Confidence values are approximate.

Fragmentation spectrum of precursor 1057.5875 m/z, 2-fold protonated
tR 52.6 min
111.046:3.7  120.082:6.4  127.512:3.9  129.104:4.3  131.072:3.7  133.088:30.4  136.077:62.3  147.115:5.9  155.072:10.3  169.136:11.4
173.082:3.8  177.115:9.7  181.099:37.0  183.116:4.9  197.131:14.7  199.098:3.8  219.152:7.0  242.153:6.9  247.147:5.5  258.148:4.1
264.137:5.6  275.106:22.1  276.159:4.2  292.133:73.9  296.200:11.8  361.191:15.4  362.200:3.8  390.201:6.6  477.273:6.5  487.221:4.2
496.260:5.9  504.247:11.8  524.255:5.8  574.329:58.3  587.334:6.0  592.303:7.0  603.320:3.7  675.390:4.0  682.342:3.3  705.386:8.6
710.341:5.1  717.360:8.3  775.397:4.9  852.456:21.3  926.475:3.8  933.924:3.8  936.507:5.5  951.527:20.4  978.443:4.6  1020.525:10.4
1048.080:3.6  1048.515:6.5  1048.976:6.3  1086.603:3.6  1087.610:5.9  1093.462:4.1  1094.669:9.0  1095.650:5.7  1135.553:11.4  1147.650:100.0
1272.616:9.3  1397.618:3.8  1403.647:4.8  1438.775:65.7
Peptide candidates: {"AEIHPKYQPVVFLDATTGK": 0.40}
Explained peaks:
111.046:3.7[unknown]  120.082:6.4[F immonium]  127.512:3.9[unknown]  129.104:4.3[y1-H2O]  131.072:3.7[unknown]  133.088:30.4[unknown]  136.077:62.3[Y immonium]  147.115:5.9[y1]  155.072:10.3[unknown]  169.136:11.4[internal PV-CO]
173.082:3.8[unknown]  177.115:9.7[unknown]  181.099:37.0[unknown]  183.116:4.9[unknown]  197.131:14.7[internal PV]  199.098:3.8[unknown]  219.152:7.0[internal VF-CO]  242.153:6.9[unknown]  247.147:5.5[internal VF]  258.148:4.1[unknown]
264.137:5.6[internal YQ-CO]  275.106:22.1[unknown]  276.159:4.2[unknown]  292.133:73.9[internal YQ]  296.200:11.8[internal PVV]  361.191:15.4[unknown]  362.200:3.8[unknown]  390.201:6.6[unknown]  477.273:6.5[y5]  487.221:4.2[unknown]
496.260:5.9[unknown]  504.247:11.8[unknown]  524.255:5.8[unknown]  574.329:58.3[y11(2+)]  587.334:6.0[unknown]  592.303:7.0[y6]  603.320:3.7[unknown]  675.390:4.0[unknown]  682.342:3.3[unknown]  705.386:8.6[y7]
710.341:5.1[unknown]  717.360:8.3[unknown]  775.397:4.9[unknown]  852.456:21.3[y8]  926.475:3.8[unknown]  933.924:3.8[unknown]  936.507:5.5[unknown]  951.527:20.4[y9]  978.443:4.6[unknown]  1020.525:10.4[unknown]
1048.080:3.6[unknown]  1048.515:6.5[unknown]  1048.976:6.3[unknown]  1086.603:3.6[unknown]  1087.610:5.9[unknown]  1093.462:4.1[unknown]  1094.669:9.0[unknown]  1095.650:5.7[unknown]  1135.553:11.4[unknown]  1147.650:100.0[y11]
1272.616:9.3[unknown]  1397.618:3.8[unknown]  1403.647:4.8[unknown]  1438.775:65.7[y13]

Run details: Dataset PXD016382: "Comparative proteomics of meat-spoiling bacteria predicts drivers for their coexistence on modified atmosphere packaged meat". Proteolysis was carried out with trypsin. Fragmentation by HCD; spectra measured on Q Exactive HF-X.